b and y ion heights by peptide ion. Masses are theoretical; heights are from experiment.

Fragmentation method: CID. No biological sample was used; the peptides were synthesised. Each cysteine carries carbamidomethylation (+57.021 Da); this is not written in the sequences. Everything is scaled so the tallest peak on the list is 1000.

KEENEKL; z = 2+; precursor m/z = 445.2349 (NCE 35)
(132.102 : 70) = y1, (258.145 : 50) = b2, (260.197 : 190) = y2, (315.640 : 30) = b5++, (379.688 : 220) = b6++, (381.187 : 60) = y6++, (387.187 : 120) = b3, (389.239 : 1000) = y3, (501.230 : 70) = b4, (503.282 : 110) = y4,
(630.273 : 540) = b5, (632.325 : 190) = y5, (758.368 : 370) = b6, (761.368 : 510) = y6

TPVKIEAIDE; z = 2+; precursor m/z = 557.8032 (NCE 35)
(199.108 : 40) = b2, (263.087 : 420) = y2, (298.176 : 50) = b3, (334.703 : 20) = b6++, (370.221 : 30) = b7++, (376.171 : 90) = y3, (409.219 : 40) = y7++, (426.271 : 180) = b4, (447.209 : 110) = y4, (458.753 : 60) = y8++,
(484.277 : 640) = b9++, (507.279 : 130) = y9++, (539.355 : 400) = b5, (576.251 : 20) = y5, (668.398 : 230) = b6, (689.335 : 50) = y6, (739.435 : 180) = b7, (817.430 : 90) = y7, (852.519 : 1000) = b8, (916.499 : 100) = y8,
(967.546 : 200) = b9

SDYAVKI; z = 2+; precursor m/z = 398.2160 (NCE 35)
(132.102 : 190) = y1, (203.066 : 430) = b2, (260.197 : 410) = y2, (297.186 : 140) = y5++, (332.669 : 130) = b6++, (354.700 : 30) = y6++, (359.265 : 280) = y3, (366.130 : 230) = b3, (430.302 : 410) = y4, (437.167 : 170) = b4,
(536.235 : 610) = b5, (593.366 : 1000) = y5, (664.330 : 280) = b6, (708.393 : 20) = y6